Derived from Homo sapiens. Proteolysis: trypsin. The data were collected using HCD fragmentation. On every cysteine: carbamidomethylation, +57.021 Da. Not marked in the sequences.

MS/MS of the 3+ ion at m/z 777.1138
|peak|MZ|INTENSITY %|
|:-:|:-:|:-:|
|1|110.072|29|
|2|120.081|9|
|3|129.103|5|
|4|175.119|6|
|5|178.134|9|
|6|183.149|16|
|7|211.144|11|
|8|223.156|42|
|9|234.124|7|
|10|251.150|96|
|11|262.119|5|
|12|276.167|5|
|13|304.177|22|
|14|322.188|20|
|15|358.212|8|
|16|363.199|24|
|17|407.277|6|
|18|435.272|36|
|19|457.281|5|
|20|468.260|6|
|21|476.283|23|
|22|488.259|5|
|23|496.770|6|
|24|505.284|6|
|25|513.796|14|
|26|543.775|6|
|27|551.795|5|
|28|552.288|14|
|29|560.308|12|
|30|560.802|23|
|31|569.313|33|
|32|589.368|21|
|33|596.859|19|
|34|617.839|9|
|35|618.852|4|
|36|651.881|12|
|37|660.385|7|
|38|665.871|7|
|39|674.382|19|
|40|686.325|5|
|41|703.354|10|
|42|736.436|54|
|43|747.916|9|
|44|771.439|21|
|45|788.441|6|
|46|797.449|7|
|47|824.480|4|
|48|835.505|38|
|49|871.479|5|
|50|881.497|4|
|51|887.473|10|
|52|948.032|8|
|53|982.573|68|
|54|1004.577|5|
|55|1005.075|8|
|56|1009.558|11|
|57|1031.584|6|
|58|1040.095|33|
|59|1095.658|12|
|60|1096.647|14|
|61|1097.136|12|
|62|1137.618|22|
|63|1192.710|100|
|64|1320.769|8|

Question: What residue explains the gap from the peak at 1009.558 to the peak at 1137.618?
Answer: Spacing 128.060 -> glutamine (Q), residue mass 128.059.

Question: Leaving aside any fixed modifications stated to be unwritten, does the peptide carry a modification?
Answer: Negative.

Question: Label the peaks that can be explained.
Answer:
175.119	y1
276.167	y2
363.199	y3
476.283	y4
589.368	y5
736.436	y6
835.505	y7
982.573	y8
1095.658	y9
1192.710	y10
596.859	y10²⁺
1320.769	y11
948.032	y16²⁺
1004.577	y17²⁺
1040.095	y18²⁺
251.150	b2
322.188	b3
435.272	b4
824.480	b7
881.497	b8
1009.558	b9
505.284	b9²⁺
1137.618	b10
569.313	b10²⁺
617.839	b11²⁺
674.382	b12²⁺
747.916	b13²⁺
797.449	b14²⁺
651.881	y11-H2O²⁺
1031.584	y18-NH3²⁺
304.177	b3-H2O
660.385	b6-NH3
496.770	b9-NH3²⁺
560.308	b10-H2O²⁺
560.802	b10-NH3²⁺
665.871	b12-NH3²⁺
788.441	b14-H2O²⁺
223.156	a2
407.277	a4
771.439	parent-NH3³⁺
183.149	internal PI-CO
211.144	internal PI
234.124	internal NF-CO
262.119	internal NF
358.212	internal PIF
457.281	internal PIFV
110.072	H immonium
120.081	F immonium
1005.075	y17²⁺ iso1

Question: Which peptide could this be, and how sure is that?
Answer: HLAIKNFGQQPIFVFLLSTR, probability 99%

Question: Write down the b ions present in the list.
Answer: b2, b3, b4, b7, b8, b9, b10, b11, b12, b13 and b14.

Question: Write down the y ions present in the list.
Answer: y1, y2, y3, y4, y5, y6, y7, y8, y9, y10, y11, y16, y17 and y18.

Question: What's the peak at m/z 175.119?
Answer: You are looking at y1 at m/z 175.119, which corresponds to the last residue (R), charge 1+.